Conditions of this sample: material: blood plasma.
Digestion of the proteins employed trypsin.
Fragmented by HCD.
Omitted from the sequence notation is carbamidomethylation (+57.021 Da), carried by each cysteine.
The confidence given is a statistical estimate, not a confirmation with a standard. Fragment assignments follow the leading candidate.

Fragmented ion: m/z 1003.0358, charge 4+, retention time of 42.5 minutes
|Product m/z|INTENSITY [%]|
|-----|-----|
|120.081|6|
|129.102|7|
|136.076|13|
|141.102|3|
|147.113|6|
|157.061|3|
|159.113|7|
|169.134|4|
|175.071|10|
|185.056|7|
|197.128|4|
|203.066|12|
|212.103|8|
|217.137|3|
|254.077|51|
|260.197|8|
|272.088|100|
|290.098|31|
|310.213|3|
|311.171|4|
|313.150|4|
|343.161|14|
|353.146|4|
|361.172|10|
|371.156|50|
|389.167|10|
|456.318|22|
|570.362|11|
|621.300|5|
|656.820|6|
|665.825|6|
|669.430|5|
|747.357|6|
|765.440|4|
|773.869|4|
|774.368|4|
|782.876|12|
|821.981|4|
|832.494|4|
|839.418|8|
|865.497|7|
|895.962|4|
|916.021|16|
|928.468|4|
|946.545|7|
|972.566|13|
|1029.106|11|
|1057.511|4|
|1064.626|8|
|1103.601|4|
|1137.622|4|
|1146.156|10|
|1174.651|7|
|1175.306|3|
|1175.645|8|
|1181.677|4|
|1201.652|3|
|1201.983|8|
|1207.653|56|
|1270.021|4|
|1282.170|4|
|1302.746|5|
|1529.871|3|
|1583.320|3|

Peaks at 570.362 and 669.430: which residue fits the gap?
For a gap of 99.068, the match is valine (V), with residue mass 99.068.

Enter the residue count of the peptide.
It has 37 residues.

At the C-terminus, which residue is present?
Lysine (K).

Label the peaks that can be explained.
y1 +K = 147.113, y2 +I = 260.197, y4 +PV = 456.318, y5 +N = 570.362, y6 +V = 669.430, y7 +Y = 832.494, y8 +N = 946.545, y10 +DI = 1174.651, y11 +K = 1302.746, y13 +NL = 1529.871, y13(2+) = 765.440, y14(2+) +L = 821.981, y15(2+) +S = 865.497, y16(2+) +T = 916.021, y17(2+) +L = 972.566, y18(2+) +L = 1029.106, y19(2+) +A = 1064.626, y20(2+) +Y = 1146.156, y21(2+) +A = 1181.677, y30(3+) = 1103.601, y32(3+) +NT = 1175.306, y33(3+) +P = 1207.653, b2 +DS = 203.066, b3 +S = 290.098, b4 +V = 389.167, b15(2+) = 773.869, y1-H2O = 129.102, b2-H2O = 185.056, b3-H2O = 272.088, b4-H2O = 371.156, a2 = 175.071, a4 = 361.172, internal VP-CO = 169.134, internal VP = 197.128, internal PN = 212.103, internal PVI = 310.213, internal VPN = 311.171, internal PNT = 313.150, internal DIN = 343.161, imm Y = 136.076, b15(2+) isotope = 774.368, y32(3+) isotope = 1175.645

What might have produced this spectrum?
DSSVPNTGTARMVETTAYALLTSLNLKDINYVNPVIK
Probability: 0.90
Not ruled out: -